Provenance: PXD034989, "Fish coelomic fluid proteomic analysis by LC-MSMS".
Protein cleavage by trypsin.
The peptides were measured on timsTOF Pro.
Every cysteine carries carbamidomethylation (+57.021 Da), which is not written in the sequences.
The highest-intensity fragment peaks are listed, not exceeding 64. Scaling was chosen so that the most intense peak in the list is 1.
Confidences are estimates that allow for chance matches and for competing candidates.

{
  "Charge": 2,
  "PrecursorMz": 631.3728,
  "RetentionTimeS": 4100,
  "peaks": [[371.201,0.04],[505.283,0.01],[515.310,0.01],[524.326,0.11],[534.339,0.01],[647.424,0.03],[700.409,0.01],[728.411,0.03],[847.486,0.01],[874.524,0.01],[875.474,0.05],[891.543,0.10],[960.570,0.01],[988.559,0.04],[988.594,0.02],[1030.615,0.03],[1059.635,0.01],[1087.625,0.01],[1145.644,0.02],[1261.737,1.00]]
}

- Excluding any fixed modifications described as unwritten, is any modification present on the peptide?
  Nope.

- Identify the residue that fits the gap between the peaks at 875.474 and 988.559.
  Gap of 113.085 observed, consistent with residue mass 113.084 for leucine or isoleucine (L/I).

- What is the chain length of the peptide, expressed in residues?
  Peptide length = 10 residues.

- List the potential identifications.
  VDRPFLFLVR
Reliability: 0.99
Runners-up: none close

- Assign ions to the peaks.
  b(3) 371.20
PFLF internal 505.28
y(8)++ 524.33
y(4) 534.34
y(5) 647.42
a(6) 700.41
b(6) 728.41
a(7) 847.49
y(7)-NH3 874.52
b(7) 875.47
y(7) 891.54
a(8) 960.57
b(8) 988.56
y(8)-NH3 1030.62
a(9) 1059.64
b(9) 1087.63
y(9)-NH3 1145.64
p 1261.74

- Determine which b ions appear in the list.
  b3, b6, b7, b8 and b9.

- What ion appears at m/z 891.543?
  Peak at m/z 891.543, assigned y(7): the last 7 residues (PFLFLVR), charge 1+.